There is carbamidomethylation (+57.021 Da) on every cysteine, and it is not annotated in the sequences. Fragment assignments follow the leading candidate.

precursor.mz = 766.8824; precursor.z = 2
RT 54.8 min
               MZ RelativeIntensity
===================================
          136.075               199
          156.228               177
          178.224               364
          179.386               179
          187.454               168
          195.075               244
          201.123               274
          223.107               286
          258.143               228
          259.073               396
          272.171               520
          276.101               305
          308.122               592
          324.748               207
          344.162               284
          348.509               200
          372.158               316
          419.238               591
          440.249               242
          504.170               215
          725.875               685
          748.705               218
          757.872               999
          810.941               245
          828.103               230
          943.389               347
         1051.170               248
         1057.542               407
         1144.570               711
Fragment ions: Y immonium 136.075, int. IS 201.123, b2-NH3 259.073, y2 272.171, b2 276.101, b3-NH3 372.158, y3 419.238, prec-H2O²⁺ 757.872, y8 1057.542, y9 1144.570
Top candidate: QM[Oxidation]ISSFQYLFPR [90%]
Calculated monoisotopic mass: 1531.7493 Da
Precursor error: +0.6 ppm
Matched intensity: 47%
Backbone bonds with an ion: 5 of 11
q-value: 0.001
Measured neutral mass: 1531.750 Da

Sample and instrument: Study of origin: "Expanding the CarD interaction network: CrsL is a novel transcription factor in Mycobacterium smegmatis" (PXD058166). The sample originates from Mycolicibacterium smegmatis. Sample conditions: material: cells; genotype: wild type (untagged); time: stationary phase (24 h); medium: Middlebrook 7H9 with 0.2% glycerol and 0.05% Tween 80; extract: anti-FLAG immunoprecipitation eluate. The protease used was trypsin. The spectra come from Orbitrap Fusion Lumos, and fragmentation was by HCD.